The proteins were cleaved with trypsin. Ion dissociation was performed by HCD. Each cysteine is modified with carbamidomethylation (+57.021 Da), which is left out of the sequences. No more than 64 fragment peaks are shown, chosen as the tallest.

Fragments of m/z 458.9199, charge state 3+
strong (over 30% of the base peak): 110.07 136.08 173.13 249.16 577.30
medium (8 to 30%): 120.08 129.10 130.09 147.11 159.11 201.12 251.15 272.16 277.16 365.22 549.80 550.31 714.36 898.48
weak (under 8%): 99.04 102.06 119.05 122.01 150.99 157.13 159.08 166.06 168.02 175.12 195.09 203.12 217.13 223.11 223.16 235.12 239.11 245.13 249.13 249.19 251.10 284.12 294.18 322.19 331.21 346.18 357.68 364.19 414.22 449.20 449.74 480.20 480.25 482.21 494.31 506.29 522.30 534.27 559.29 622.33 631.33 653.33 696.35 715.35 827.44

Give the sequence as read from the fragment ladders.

Precursor: m/z 458.9199; charge: 3+; neutral mass: 1373.738 Da.

y series, read from the C-terminus, beginning at water plus a proton (19.018):
y1 147.11: +128.09 = K
y2 294.18: +147.07 = F
y3 365.22: +71.04 = A
y4 480.25: +115.03 = a gap consistent with D
y5 577.30: +97.05 = P
y6 714.36: +137.06 = H
y7 827.44: +113.08 = L/I
y8 898.48: +71.04 = A
From: last y ion; to: whole peptide (MH+); difference: 476.27 = an unread stretch

b ions read from the N-terminal end; the starting point is a proton (1.007):
b2 277.16: +276.15 = a gap consistent with L/I + Y
b3 364.19: +87.03 = S

From b 364.19, y 898.48 and the neutral mass: 113.08 = L/I

That gives <276.15>SLALHP<115.03>AFK; these steps do not settle the rest. Any L could be I.

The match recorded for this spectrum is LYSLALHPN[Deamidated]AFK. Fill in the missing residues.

- LY: calculated 276.147, observed 276.15
- N[Deamidated]: calculated 115.027, observed 115.03
Peptide mass: 1373.734 Da (calculated).

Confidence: very high, 99%
Assignments: y1 (147.11) | y2 (294.18) | y3 (365.22) | y4 (480.25) | y5 (577.30) | y6 (714.36) | y6²⁺ (357.68) | y7 (827.44) | y7²⁺ (414.22) | y8 (898.48) | y8²⁺ (449.74) | y9²⁺ (506.29) | y10²⁺ (549.80) | y11²⁺ (631.33) | b2 (277.16) | b3 (364.19) | y1-H2O (129.10) | y1-NH3 (130.09) | y11-H2O²⁺ (622.33) | b3-H2O (346.18) | a2 (249.16) | int. SL-CO (173.13) | int. SL (201.12) | int. YS-CO (223.11) | int. LH-CO (223.16) | int. HP (235.12) | int. YS (251.10) | int. LH (251.15) | int. SLA (272.16) | int. PN[Deamidated]A (284.12) | int. ALH (322.19) | imm H (110.07) | imm F (120.08) | imm Y (136.08) | y10²⁺ M+1 (550.31)